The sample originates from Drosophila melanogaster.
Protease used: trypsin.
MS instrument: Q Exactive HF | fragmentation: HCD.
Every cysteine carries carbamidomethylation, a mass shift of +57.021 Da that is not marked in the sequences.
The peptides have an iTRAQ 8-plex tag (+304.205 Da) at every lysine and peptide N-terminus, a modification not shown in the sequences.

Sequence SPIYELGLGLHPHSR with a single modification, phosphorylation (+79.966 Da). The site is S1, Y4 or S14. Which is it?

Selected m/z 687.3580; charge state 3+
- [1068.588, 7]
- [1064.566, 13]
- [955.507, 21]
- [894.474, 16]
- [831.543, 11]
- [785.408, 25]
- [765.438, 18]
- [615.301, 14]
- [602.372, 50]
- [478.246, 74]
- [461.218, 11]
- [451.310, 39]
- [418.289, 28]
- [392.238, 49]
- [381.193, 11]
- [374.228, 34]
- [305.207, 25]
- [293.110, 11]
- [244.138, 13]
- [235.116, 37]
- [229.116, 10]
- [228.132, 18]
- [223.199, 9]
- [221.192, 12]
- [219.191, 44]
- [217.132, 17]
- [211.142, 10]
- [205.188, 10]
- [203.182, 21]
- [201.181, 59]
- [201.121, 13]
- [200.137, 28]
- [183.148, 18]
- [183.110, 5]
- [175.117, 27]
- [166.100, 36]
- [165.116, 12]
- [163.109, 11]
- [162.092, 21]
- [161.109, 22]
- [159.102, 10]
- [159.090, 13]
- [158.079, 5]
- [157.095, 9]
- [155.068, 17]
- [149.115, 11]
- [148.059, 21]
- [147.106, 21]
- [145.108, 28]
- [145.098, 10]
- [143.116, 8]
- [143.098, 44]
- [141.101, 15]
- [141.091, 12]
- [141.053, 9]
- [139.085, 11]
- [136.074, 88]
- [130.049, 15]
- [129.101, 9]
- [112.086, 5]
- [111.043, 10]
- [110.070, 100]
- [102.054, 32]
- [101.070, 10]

Modified at S14: SPIYELGLGLHPHS[Phospho]R. Putting the modification on S14 matches b4 at 765.438, b5 at 894.474 and b7 at 1064.566; putting it on Y4 does not. S14 accounts for b1 at 392.238, b3 at 602.372 and b4 at 765.438, which S1 cannot do.

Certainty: 99%
Peak labels: 102.054: immonium E; 110.070: immonium H; 112.086: immonium R-17; 136.074: immonium Y; 175.117: y1; 228.132: internal GLG; 244.138: y2-98; 305.207: cleaved tag; 381.193: y3-98; 392.238: b1; 478.246: y4-98; 602.372: b3; 615.301: y5-98; 765.438: b4; 785.408: y7-98; 894.474: b5; 955.507: y9-98; 1064.566: b7; 1068.588: y10-98